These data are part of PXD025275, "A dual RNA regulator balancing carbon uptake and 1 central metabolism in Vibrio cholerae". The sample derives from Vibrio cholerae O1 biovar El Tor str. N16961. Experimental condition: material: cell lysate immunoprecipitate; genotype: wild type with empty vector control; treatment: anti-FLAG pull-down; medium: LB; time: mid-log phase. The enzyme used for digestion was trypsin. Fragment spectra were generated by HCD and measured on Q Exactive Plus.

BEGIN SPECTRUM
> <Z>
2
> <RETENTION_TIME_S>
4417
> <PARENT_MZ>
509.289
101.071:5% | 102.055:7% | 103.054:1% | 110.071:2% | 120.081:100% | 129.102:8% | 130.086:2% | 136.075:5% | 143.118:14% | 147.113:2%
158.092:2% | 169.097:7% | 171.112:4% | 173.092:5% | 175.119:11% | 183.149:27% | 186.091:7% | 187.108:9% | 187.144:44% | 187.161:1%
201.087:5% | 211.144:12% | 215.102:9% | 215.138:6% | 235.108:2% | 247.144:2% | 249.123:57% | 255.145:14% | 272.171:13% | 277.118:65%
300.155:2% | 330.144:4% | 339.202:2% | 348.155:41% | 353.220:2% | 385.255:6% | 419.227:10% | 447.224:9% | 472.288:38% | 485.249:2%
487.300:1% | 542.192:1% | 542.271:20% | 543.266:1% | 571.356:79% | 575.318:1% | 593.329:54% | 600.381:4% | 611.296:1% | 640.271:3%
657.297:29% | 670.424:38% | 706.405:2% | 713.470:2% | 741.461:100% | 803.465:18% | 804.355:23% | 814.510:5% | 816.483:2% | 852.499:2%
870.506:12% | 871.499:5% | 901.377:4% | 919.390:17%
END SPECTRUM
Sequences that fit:
- FEAVVSIPR 99%
Mods: none
Bonds covered: 8 of 8
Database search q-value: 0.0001
Species: Vibrio cholerae
Measured neutral mass: 1016.563 Da
Order not fixed by the main ion series: none
Identified fragments: 102.055 immonium E, 120.081 immonium F, 143.118 internal-AV-CO, 158.092 y1-NH3, 169.097 internal-VS-H2O, 171.112 internal-AV, 173.092 internal-EA-CO, 175.119 y1, 183.149 internal-IP-CO, 187.108 internal-VS, 201.087 internal-EA, 211.144 internal-IP, 249.123 a2, 255.145 y2-NH3, 272.171 y2, 277.118 b2, 300.155 internal-EAV, 330.144 b3-H2O, 348.155 b3, 385.255 y3, 419.227 a4, 447.224 b4, 472.288 y4, 571.356 y5, 670.424 y6, 741.461 y7, 852.499 y8-H2O, 870.506 y8